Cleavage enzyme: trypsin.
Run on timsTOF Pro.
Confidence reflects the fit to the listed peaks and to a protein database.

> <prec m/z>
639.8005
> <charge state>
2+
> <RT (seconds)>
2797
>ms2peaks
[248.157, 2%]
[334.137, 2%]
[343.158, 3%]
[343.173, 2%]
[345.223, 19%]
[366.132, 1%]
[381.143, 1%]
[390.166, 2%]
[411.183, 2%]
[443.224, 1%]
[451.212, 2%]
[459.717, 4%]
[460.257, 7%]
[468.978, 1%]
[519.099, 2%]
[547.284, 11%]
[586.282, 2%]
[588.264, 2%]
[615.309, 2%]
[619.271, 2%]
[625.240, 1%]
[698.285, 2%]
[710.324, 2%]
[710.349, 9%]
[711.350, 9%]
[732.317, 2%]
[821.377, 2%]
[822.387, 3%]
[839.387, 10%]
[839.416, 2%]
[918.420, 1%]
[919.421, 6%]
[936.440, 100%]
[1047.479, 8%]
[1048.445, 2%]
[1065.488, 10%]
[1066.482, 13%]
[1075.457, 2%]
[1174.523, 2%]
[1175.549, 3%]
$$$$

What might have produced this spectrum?
NVEPEYSDGIR 0.99

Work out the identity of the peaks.
343.158  b_3
345.223  y_3
366.132  internal-YSD
390.166  internal-PEY
443.224  y_4-NH3
459.717  y_8-H2O 2+
460.257  y_4
547.284  y_5
710.349  y_6
732.317  b_6
821.377  y_7-H2O
839.387  y_7
918.420  y_8-H2O
919.421  y_8-NH3
936.440  y_8
1047.479  y_9-H2O
1048.445  y_9-NH3
1065.488  y_9

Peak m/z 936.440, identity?
The peak at m/z 936.440 is the ion y_8, which here means the last 8 residues (PEYSDGIR), charge 1+.

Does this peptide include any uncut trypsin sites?
No.

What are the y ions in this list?
y3, y4, y5, y6, y7, y8 and y9.